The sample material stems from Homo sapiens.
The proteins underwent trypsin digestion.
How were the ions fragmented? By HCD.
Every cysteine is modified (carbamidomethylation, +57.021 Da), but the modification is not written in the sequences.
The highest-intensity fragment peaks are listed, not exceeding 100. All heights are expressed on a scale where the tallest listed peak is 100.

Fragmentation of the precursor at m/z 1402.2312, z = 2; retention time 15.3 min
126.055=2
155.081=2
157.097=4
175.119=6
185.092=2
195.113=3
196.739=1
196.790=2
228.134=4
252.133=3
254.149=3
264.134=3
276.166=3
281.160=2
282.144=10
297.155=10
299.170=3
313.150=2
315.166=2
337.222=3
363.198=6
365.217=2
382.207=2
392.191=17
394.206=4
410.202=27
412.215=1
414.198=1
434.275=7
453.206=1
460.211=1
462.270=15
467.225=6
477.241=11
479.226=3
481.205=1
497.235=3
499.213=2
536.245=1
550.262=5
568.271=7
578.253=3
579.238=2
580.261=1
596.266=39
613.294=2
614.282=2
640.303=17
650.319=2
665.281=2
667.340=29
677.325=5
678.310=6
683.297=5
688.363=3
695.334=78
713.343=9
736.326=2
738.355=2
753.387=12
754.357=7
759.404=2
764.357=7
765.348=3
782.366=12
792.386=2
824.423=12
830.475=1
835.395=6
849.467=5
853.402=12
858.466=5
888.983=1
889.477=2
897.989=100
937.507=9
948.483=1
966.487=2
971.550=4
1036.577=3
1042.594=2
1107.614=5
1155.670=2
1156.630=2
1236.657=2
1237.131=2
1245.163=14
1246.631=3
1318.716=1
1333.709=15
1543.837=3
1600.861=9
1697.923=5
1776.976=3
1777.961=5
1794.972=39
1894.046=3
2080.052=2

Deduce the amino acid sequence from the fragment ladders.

Since the precursor at m/z 1402.2312 has charge 2+, its neutral mass is 2802.448 Da.

Stepping through the y ions from the C-terminus, beginning from water plus a proton (19.018):
y1 175.119: +156.101 = R
y2 276.166: +101.047 = T
y3 363.198: +87.032 = S
y4 477.241: +114.043 = N
y5 640.303: +163.062 = Y
y6 753.387: +113.084 = L/I
y7 824.423: +71.036 = A
y8 937.507: +113.084 = L/I
y9 1036.577: +99.070 = V
y10 1107.614: +71.037 = A
y11 1236.657: +129.043 = E
y12 1333.709: +97.052 = P
y14 1543.837: +210.128 = a gap consistent with L/I + P
y15 1600.861: +57.024 = G
y16 1697.923: +97.062 = P
y17 1794.972: +97.049 = P
y18 1894.046: +99.074 = V
Remaining mass between the last y ion and MH+: 909.41 = residues not identified by this step

Stepping through the b ions from the N-terminus, beginning from a proton (1.007):
b? 157.097: +156.090 = a gap consistent with R, or G + V
b? 228.134: +71.037 = A
b? 315.166: +87.032 = S
b? 412.215: +97.049 = P

The complement of y 1894.046 lies 498.20 from b 412.215: residues not identified by this step

Sequence with mass gaps: <156.090>ASP<498.20>VPPG<210.128>PEAVLALYNSTR. L is written for L/I.

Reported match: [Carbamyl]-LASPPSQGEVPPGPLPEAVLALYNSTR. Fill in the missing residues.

156.090 = [Carbamyl]-L (calculated 156.090)
498.20 = PSQGE (calculated 498.207)
210.128 = PL (calculated 210.137)
Its calculated mass is 2802.455 Da, and the precursor gives 2802.448.

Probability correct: 0.98
Interpreted peaks: 155.081: int(PG), 157.097: b1, 175.119: y1, 185.092: int(SP), 195.113: int(PP), 228.134: b2, 252.133: int(PPG), 264.134: int(SPP-H2O), 276.166: y2, 282.144: int(SPP), 297.155: b3-H2O, 313.150: int(PSQ), 315.166: b3, 363.198: y3, 365.217: int(PGPL), 394.206: b4-H2O, 410.202: int(PPSQ), 412.215: b4, 414.198: int(QGEV), 460.211: y4-NH3, 462.270: int(PPGPL), 467.225: int(PPSQG), 477.241: y4, 499.213: int(PSQGE), 596.266: int(PPSQGE), 640.303: y5, 753.387: y6, 764.357: b8-NH3, 824.423: y7, 849.467: y16++, 888.983: y17-H2O++, 889.477: y17-NH3++, 897.989: y17++, 937.507: y8, 1036.577: y9, 1107.614: y10, 1236.657: y11, 1245.163: y24++, 1333.709: y12, 1543.837: y14, 1600.861: y15, 1697.923: y16, 1776.976: y17-H2O, 1794.972: y17, 1894.046: y18